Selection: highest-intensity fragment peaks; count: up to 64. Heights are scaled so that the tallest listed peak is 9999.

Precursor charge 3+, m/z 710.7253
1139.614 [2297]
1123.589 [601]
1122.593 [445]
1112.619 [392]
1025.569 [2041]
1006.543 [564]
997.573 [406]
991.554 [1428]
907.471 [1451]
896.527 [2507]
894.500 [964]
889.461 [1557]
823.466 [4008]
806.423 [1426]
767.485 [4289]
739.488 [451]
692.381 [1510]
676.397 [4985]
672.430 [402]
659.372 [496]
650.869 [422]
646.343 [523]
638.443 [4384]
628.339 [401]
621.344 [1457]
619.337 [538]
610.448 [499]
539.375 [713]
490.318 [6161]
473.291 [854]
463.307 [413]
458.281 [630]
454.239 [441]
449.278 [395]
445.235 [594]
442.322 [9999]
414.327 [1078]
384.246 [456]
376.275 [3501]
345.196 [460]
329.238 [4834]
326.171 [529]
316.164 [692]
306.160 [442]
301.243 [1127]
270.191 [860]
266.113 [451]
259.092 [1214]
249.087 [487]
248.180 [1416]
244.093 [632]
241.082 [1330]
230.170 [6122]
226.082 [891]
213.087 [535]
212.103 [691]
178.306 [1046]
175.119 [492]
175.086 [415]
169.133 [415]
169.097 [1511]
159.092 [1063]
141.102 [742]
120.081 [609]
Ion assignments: y1 at 376.275 | y2 at 490.318 | y3 at 676.397 | y4 at 823.466 | y5 at 894.500 | y6 at 991.554 | b1 at 329.238 | b2 at 442.322 | b3 at 539.375 | b4 at 638.443 | b5 at 767.485 | b6 at 896.527 | b7 at 1025.569 | b8 at 1139.614 | y2-NH3 at 473.291 | y3-NH3 at 659.372 | b8-NH3 at 1122.593 | a1 at 301.243 | a2 at 414.327 | a4 at 610.448 | a5 at 739.488 | a7 at 997.573 | int(PA-CO) at 141.102 | int(PA) at 169.097 | int(NP) at 212.103 | int(EN-H2O) at 226.082 | int(EE-H2O) at 241.082 | int(EN) at 244.093 | int(EE) at 259.092 | int(PAF) at 316.164 | int(PVE) at 326.171 | imm. F at 120.081 | imm. W at 159.092 | cleaved tag at 230.170 | b8-NH3 M+1 at 1123.589
Candidates, best first:
1. [+229.1629]-VIPVEEENPAFWNK[+229.1629]: firm
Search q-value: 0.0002; Neutral mass: 2129.154 Da; Specificity: one end was not made by the enzyme; Residues the ladder does not order: none

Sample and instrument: The biological material was derived from Mus musculus. Sample details: material: jejunal tissue. Protease used: trypsin. Instrument used: Orbitrap Fusion Lumos. Fragmentation used: HCD.